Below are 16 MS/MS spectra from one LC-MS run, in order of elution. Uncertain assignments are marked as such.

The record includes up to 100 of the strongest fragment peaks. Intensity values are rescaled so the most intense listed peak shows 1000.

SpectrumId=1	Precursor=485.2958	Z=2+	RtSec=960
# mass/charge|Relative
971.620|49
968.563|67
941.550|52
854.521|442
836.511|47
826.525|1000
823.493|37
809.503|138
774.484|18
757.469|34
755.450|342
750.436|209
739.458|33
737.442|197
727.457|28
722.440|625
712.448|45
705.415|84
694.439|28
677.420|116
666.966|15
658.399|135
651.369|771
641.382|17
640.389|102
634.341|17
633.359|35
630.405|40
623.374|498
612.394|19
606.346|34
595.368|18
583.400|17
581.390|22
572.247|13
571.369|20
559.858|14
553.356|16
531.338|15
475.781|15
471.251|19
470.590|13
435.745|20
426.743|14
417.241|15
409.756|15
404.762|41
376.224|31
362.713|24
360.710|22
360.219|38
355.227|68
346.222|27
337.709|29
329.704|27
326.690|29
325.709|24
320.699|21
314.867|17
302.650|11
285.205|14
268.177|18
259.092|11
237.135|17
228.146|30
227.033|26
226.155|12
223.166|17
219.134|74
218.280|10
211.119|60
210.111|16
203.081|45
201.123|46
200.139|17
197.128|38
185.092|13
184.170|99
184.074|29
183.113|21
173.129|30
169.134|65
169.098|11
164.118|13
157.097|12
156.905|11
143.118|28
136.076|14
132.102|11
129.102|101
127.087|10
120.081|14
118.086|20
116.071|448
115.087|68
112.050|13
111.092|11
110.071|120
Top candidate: KRKASSPVP (prob. 85%)
Precursor mass error: +0.3 ppm; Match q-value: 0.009; Order taken from the database: K1-R2, K3-S5
Fragment matches: 116.071 y(1), 285.205 b(2), 571.369 b(5), 658.399 b(6), 329.704 b(6)++, 755.450 b(7), 854.521 b(8), 197.128 y(2)-H2O, 268.177 b(2)-NH3, 553.356 b(5)-H2O, 640.389 b(6)-H2O, 320.699 b(6)-H2O++, 737.442 b(7)-H2O, 836.511 b(8)-H2O, 630.405 a(6), 727.457 a(7), 826.525 a(8)

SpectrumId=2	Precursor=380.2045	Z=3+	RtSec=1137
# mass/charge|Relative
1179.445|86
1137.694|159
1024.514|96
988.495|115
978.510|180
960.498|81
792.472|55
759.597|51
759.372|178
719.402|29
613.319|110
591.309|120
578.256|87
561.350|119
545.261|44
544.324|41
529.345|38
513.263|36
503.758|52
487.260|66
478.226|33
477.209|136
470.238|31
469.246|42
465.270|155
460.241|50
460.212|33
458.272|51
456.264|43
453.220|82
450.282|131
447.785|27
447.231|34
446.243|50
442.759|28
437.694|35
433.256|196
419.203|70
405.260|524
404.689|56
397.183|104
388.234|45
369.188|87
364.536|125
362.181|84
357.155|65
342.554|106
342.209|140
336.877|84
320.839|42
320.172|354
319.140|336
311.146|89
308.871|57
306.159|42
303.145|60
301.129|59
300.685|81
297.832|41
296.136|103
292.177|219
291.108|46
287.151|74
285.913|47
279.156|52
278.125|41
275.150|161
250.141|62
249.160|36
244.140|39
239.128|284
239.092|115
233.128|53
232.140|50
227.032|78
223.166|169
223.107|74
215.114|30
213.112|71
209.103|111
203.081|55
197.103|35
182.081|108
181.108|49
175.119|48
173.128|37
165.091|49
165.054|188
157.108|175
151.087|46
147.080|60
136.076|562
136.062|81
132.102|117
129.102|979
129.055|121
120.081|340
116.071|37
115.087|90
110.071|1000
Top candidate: RYIKTSAHY (prob. 95%)
Precursor mass error: -1.2 ppm; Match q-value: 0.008; Order taken from the database: R1-Y2, S6-A7
Fragment matches: 182.081 y(1), 319.140 y(2), 477.209 y(4), 578.256 y(5), 320.172 b(2), 433.256 b(3), 561.350 b(4), 301.129 y(2)-H2O, 303.145 b(2)-NH3, 544.324 b(4)-NH3, 292.177 a(2), 405.260 a(3), 278.125 internal-SAH-H2O, 296.136 internal-SAH, 397.183 internal-TSAH, 110.071 immonium H, 136.076 immonium Y

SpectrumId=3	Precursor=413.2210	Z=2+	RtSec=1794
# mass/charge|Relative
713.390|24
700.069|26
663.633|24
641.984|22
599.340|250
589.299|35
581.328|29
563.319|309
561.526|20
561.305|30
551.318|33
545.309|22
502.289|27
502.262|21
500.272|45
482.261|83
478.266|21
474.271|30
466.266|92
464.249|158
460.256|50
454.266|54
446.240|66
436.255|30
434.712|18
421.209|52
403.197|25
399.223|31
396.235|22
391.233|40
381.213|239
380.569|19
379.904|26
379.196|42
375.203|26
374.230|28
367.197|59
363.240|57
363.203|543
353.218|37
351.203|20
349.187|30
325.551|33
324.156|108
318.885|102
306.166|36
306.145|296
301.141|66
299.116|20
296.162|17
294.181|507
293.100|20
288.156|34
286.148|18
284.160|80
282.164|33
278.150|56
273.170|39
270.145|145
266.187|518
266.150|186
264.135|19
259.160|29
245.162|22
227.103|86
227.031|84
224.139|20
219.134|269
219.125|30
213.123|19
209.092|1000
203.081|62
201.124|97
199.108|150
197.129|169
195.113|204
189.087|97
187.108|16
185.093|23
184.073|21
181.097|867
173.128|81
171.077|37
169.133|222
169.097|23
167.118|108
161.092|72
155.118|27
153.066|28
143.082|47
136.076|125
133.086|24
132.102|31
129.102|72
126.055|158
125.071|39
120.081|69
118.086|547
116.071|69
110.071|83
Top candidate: EPPPVSTV (prob. 95%)
Precursor mass error: -0.6 ppm; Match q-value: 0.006; Order taken from the database: E1-P2
Fragment matches: 118.086 y(1), 219.134 y(2), 306.166 y(3), 502.289 y(5), 599.340 y(6), 227.103 b(2), 324.156 b(3), 421.209 b(4), 201.124 y(2)-H2O, 288.156 y(3)-H2O, 581.328 y(6)-H2O, 209.092 b(2)-H2O, 306.145 b(3)-H2O, 403.197 b(4)-H2O, 502.262 b(5)-H2O, 589.299 b(6)-H2O, 199.108 a(2), 296.162 a(3), 266.150 internal-PVS-H2O, 284.160 internal-PVS, 294.181 internal-PPV, 381.213 internal-PPVS, 391.233 internal-PPPV, 478.266 internal-PPPVS, 482.261 internal-PPVST

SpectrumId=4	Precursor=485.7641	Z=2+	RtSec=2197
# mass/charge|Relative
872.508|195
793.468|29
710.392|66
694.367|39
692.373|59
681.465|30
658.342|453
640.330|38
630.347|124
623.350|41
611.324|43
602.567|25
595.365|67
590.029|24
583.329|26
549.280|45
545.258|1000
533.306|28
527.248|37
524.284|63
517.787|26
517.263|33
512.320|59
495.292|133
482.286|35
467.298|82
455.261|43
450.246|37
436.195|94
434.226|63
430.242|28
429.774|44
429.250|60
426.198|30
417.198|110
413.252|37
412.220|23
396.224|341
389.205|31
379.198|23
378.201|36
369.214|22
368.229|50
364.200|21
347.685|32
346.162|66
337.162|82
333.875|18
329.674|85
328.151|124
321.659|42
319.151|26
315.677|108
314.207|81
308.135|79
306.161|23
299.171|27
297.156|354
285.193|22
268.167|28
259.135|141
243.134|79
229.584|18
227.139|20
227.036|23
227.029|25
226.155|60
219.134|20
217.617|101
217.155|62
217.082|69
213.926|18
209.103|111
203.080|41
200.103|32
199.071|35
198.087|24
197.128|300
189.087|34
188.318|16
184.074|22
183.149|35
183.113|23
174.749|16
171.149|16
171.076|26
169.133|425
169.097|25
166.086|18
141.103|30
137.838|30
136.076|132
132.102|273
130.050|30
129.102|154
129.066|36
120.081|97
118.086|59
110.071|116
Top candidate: VPAQVQSEI (prob. 98%)
Precursor mass error: +0.6 ppm; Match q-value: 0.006; Order taken from the database: V1-P2, S7-E8
Fragment matches: 132.102 y(1), 197.128 b(2), 268.167 b(3), 396.224 b(4), 495.292 b(5), 623.350 b(6), 243.134 y(2)-H2O, 379.198 b(4)-NH3, 692.373 b(7)-H2O, 169.133 a(2), 368.229 a(4), 467.298 a(5), 297.156 internal-PAQ, 299.171 internal-AQV, 524.284 internal-PAQVQ

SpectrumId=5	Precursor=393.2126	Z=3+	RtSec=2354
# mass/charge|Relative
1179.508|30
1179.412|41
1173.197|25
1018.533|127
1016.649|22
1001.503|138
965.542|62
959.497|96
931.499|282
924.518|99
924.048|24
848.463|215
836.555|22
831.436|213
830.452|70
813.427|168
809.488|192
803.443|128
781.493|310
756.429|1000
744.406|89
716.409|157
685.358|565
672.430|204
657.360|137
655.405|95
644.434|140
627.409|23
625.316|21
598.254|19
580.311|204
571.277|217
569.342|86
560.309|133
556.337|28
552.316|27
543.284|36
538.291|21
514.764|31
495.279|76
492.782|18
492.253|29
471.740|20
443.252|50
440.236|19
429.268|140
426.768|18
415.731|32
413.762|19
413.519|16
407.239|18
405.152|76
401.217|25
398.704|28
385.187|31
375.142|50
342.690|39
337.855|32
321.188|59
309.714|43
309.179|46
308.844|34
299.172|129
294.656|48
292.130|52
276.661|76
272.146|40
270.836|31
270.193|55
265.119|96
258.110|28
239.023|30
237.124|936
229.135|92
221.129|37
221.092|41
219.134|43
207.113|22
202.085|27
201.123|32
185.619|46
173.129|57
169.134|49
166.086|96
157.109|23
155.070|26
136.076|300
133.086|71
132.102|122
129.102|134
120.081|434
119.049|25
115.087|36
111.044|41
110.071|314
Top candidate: RRFHFSQSL (prob. 98%)
Precursor mass error: +0.6 ppm; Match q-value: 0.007; Order taken from the database: F3-H4
Fragment matches: 132.102 y(1), 219.134 y(2), 157.109 b(2)++, 299.172 b(4)++, 744.406 b(5), 831.436 b(6), 959.497 b(7), 201.123 y(2)-H2O, 443.252 b(3)-NH3, 580.311 b(4)-NH3, 813.427 b(6)-H2O, 471.740 b(7)-NH3++, 514.764 b(8)-H2O++, 716.409 a(5), 803.443 a(6), 931.499 a(7), 110.071 immonium H, 120.081 immonium F

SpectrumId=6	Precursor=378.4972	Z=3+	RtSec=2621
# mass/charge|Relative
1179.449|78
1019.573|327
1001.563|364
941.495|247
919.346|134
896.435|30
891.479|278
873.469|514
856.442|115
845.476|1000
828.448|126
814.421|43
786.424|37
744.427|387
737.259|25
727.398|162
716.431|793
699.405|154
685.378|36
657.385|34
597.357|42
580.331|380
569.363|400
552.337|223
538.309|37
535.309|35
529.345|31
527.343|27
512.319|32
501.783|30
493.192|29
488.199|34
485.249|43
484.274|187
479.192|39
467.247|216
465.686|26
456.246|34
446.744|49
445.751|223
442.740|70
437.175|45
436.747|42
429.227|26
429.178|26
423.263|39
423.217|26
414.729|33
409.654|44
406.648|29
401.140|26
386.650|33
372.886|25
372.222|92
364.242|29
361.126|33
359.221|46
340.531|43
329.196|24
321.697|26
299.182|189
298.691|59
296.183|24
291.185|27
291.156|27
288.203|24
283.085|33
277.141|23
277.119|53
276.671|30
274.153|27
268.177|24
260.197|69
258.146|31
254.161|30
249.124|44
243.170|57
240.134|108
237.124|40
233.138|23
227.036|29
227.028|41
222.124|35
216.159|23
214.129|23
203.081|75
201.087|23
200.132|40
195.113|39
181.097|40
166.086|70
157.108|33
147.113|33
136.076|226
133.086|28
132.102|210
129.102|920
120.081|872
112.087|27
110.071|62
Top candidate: none found
Several fragments fit a peptide of similar m/z: RRNGLFEKL [z=3] - 132.102 y(1), 260.197 y(2), 484.274 b(4), 597.357 b(5), 744.427 b(6), 873.469 b(7), 1001.563 b(8)

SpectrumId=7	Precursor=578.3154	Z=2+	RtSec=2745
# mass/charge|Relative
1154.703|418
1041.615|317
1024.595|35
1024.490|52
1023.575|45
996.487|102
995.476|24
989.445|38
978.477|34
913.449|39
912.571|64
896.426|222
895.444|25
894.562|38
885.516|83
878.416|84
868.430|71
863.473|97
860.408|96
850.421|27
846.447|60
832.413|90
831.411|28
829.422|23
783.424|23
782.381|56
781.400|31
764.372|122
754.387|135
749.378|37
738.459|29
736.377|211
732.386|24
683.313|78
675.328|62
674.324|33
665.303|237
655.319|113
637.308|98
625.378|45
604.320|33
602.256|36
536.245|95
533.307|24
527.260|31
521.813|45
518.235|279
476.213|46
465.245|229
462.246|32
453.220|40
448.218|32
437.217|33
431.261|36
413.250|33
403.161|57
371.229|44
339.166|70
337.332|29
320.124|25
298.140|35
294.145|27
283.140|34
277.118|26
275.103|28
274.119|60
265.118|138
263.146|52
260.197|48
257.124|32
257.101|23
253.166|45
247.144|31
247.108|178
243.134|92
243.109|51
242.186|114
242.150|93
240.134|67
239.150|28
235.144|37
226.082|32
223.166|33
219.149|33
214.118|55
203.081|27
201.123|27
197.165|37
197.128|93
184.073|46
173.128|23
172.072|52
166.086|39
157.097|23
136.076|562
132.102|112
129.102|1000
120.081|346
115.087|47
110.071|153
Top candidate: no confident match
Several fragments fit a peptide of similar m/z: IRNQIIREL [z=2] - 132.102 y(1), 625.378 b(5), 738.459 b(6), 885.516 y(7), 894.562 b(7), 1041.615 y(8)

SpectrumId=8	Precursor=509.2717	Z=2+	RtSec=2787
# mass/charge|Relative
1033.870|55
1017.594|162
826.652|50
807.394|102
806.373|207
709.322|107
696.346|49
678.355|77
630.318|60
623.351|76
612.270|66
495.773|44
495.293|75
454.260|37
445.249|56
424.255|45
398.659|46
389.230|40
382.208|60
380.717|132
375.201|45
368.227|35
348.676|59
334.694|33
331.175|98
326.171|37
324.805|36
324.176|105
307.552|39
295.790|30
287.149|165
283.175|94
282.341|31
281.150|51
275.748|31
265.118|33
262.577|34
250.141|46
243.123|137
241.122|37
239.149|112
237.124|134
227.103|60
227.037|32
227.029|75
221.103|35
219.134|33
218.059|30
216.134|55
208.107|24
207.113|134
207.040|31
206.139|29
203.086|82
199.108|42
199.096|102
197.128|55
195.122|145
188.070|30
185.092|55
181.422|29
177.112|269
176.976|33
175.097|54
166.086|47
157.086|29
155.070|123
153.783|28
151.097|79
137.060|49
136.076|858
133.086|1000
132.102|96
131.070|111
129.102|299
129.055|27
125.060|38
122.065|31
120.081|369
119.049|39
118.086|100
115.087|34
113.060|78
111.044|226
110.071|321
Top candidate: LPVNAQNYV (prob. 85%)
Precursor mass error: -0.2 ppm; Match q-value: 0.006; Order taken from the database: L1-P2, V3-N4
Fragment matches: 118.086 y(1), 281.150 y(2), 807.394 y(7), 424.255 b(4), 495.293 b(5), 623.351 b(6), 136.076 immonium Y

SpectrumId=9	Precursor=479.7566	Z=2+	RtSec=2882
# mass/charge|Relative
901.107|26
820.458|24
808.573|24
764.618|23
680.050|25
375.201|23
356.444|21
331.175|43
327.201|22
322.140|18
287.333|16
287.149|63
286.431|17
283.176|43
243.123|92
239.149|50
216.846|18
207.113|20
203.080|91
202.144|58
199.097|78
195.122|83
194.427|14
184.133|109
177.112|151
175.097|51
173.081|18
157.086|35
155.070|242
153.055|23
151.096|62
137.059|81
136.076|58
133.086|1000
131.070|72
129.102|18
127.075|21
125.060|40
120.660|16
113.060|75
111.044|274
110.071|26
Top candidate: none found

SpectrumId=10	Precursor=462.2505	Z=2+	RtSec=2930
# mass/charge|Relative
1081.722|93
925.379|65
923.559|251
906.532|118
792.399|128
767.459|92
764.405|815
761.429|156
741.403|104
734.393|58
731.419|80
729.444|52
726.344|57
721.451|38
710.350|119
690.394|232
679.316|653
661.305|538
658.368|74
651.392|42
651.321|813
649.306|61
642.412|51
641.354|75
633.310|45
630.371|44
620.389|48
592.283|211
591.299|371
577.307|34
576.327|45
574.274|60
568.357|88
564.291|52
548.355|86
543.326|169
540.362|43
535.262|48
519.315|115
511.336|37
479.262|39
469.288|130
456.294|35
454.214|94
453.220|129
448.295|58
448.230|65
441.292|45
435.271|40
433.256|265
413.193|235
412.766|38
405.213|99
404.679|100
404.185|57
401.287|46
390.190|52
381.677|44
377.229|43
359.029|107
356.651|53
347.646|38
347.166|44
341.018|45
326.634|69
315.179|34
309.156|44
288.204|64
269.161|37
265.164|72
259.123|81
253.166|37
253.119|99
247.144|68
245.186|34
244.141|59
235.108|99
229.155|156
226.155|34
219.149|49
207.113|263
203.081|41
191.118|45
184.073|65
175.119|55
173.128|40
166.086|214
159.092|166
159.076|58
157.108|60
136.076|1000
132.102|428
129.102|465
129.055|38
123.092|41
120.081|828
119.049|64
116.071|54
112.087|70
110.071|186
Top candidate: SRFSGGSLL (prob. 90%)
Precursor mass error: -0.8 ppm; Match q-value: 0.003; Order taken from the database: S1-R2, F3-G5
Fragment matches: 132.102 y(1), 245.186 y(2), 244.141 b(2), 535.262 b(5), 592.283 b(6), 679.316 b(7), 792.399 b(8), 574.274 b(6)-H2O, 661.305 b(7)-H2O, 564.291 a(6), 651.321 a(7), 764.405 a(8), 448.230 internal-RFSG, 112.087 immonium R-NH3, 120.081 immonium F

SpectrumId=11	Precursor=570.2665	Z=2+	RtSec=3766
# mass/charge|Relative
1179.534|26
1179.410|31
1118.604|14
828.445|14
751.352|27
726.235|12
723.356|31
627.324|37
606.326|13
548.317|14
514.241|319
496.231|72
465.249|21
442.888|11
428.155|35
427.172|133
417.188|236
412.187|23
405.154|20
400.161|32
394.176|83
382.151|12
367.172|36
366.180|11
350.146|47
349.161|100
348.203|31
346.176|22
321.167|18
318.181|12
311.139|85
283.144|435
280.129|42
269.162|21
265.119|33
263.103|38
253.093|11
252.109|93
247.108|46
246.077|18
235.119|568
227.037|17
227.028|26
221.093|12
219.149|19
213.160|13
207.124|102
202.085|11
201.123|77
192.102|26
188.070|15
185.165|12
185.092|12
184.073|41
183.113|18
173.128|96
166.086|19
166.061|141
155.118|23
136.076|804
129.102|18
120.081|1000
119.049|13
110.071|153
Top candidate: not identified

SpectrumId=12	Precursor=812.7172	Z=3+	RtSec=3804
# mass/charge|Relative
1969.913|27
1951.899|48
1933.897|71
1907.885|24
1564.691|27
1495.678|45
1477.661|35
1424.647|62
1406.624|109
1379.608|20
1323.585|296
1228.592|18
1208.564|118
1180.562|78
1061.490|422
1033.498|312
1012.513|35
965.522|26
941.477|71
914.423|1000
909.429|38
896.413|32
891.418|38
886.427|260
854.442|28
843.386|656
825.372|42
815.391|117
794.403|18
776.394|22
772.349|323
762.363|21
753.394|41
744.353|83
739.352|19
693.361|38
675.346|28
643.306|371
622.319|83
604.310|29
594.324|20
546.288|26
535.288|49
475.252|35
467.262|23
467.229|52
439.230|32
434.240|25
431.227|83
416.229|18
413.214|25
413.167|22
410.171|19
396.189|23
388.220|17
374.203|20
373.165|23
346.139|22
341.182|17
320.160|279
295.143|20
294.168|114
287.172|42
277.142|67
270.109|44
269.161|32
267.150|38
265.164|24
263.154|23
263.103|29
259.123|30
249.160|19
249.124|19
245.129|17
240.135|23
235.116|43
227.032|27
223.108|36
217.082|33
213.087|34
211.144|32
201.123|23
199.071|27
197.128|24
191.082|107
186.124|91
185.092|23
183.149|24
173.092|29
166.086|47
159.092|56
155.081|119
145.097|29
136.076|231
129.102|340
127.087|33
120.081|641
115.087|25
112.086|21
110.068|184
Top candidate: unidentified

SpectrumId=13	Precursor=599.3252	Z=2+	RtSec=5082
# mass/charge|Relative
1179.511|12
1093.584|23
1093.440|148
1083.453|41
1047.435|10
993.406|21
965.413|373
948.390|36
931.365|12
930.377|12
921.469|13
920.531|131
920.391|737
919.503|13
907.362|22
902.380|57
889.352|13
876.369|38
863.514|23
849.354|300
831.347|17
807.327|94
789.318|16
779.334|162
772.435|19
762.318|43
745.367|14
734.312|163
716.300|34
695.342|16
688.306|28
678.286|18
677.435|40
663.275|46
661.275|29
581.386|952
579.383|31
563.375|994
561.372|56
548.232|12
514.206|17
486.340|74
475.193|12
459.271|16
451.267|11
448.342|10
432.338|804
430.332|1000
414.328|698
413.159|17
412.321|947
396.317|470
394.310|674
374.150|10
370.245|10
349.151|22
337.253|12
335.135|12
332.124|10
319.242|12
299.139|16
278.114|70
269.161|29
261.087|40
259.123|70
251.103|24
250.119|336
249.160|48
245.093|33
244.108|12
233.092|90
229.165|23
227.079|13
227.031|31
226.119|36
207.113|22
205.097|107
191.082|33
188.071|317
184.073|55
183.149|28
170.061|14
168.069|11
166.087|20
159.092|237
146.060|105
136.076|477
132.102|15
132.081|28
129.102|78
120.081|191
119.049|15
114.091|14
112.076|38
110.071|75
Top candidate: NYGWIIRYL (prob. 45%)
Fragment matches: 132.102 y(1), 451.267 y(3), 677.435 y(5), 863.514 y(6), 920.531 y(7), 278.114 b(2), 335.135 b(3), 114.091 y(1)-H2O, 261.087 b(2)-NH3, 250.119 a(2), 136.076 immonium Y, 159.092 immonium W

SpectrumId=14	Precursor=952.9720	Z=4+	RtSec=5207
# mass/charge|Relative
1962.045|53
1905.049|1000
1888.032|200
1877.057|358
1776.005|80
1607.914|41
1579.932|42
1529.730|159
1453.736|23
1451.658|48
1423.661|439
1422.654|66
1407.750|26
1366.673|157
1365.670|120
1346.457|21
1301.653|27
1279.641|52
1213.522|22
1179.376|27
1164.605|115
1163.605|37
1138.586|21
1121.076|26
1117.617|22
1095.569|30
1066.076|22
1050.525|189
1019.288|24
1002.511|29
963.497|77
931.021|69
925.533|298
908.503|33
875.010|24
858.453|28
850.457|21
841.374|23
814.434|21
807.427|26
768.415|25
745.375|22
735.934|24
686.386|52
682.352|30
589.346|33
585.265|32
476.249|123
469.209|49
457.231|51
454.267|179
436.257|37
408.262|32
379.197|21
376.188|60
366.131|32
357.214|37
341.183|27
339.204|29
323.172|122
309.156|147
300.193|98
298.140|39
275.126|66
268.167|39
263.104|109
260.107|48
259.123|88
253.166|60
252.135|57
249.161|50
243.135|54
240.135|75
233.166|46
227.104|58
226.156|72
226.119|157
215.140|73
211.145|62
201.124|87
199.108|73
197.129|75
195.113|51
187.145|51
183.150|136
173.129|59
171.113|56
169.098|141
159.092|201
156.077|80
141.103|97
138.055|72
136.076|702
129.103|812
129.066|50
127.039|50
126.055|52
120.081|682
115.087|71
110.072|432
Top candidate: no confident match

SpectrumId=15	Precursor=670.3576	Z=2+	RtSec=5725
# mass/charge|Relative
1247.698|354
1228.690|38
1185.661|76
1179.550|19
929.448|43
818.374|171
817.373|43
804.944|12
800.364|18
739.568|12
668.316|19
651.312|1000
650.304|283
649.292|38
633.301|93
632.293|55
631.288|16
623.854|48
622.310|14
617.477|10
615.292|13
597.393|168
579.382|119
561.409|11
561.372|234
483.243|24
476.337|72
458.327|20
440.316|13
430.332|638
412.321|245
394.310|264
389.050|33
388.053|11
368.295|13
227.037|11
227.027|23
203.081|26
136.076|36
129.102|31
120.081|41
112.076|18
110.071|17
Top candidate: unknown

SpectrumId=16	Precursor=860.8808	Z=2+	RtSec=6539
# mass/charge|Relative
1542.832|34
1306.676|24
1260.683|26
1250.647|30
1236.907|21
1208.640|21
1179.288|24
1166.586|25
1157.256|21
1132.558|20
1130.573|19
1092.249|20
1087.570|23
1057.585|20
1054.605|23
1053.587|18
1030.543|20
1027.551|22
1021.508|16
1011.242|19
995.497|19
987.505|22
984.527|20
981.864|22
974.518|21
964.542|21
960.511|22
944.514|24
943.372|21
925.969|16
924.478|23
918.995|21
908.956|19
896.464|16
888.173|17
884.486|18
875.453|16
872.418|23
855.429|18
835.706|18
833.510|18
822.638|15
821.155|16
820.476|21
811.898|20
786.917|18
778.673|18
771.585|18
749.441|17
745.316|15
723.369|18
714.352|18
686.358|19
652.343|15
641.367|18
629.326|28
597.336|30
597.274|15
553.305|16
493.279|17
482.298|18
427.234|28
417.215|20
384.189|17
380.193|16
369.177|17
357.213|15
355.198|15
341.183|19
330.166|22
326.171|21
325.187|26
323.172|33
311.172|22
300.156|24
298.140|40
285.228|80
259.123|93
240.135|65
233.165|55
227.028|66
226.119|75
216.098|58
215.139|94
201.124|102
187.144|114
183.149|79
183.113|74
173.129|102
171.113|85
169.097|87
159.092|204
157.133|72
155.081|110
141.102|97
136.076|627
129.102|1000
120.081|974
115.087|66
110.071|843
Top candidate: no reliable match

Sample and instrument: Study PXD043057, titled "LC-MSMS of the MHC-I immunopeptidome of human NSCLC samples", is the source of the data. Species sampled: Homo sapiens. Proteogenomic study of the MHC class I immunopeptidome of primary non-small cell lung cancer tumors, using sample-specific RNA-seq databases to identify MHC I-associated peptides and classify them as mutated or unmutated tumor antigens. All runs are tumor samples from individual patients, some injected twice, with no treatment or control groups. Frozen tumor tissue homogenized in CHAPS lysis buffer; MHC I complexes immunoprecipitated with W6/32 antibody beads, acid-eluted, peptides desalted on C18 stage tips; label-free nanoLC-MS/MS (C18, positive mode) on Q Exactive HF or Orbitrap Exploris 480. Sample details: material: lung tumor tissue; clinical group: non-small cell lung carcinoma; extract: MHC class I immunoprecipitation (W6/32), eluted peptides. The spectra come from peptides that were not subjected to protease digestion.